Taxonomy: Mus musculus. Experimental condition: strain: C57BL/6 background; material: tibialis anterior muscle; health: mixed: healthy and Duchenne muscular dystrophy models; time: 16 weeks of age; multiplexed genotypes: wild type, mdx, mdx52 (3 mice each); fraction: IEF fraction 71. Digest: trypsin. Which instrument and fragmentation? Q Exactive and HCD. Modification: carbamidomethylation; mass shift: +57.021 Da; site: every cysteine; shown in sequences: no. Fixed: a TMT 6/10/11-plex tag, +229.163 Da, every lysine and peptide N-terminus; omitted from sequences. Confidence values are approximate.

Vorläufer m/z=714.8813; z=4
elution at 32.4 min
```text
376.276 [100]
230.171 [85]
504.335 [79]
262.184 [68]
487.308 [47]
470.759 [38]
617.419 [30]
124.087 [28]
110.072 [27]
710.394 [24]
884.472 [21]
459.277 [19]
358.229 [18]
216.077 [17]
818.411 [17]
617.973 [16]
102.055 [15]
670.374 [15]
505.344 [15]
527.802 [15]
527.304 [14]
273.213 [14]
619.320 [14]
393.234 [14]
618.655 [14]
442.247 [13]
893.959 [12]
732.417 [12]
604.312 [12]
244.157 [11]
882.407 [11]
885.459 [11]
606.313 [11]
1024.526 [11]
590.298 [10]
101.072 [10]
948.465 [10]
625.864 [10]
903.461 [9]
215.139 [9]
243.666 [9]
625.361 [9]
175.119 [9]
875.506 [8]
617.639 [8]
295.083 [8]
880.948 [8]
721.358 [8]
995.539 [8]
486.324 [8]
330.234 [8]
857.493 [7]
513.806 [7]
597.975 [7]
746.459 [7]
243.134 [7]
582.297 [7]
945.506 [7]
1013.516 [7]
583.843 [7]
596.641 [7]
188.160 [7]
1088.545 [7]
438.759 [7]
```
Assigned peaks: y1 +K = 376.276, y2 +Q = 504.335, y3 +L = 617.419, y4 +Q[Deamidated] = 746.459, y5 +E = 875.506, b1 +Q = 358.229, b2 +T = 459.277, b3 +M[Oxidation] = 606.313, b6 +QVD = 948.465, b10^2 = 721.358, y2-H2O = 486.324, y2-NH3 = 487.308, y2-NH3^2 = 244.157, y5-H2O = 857.493, b2-NH3 = 442.247, b4-CH4SO = 670.374, b6-CH4SO = 884.472, b7-CH4SO = 1013.516, a1 = 330.234, Q immonium = 101.072, E immonium = 102.055, H immonium = 110.072, cleaved tag = 230.171
Rank 1: QTM[Oxidation]QVDEHARPQTTLEQ[Deamidated]LQK, very high, 98%
Theoretical neutral mass: 2855.4853 Da
Precursor mass error: +3.8 ppm
Explained intensity: 51%
Bonds covered: 10 of 19
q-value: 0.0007
Protein: 3-ketoacyl-CoA thiolase, mitochondrial (Acaa2, Q8BWT1)
Position in protein: 215-234
Species: Mus musculus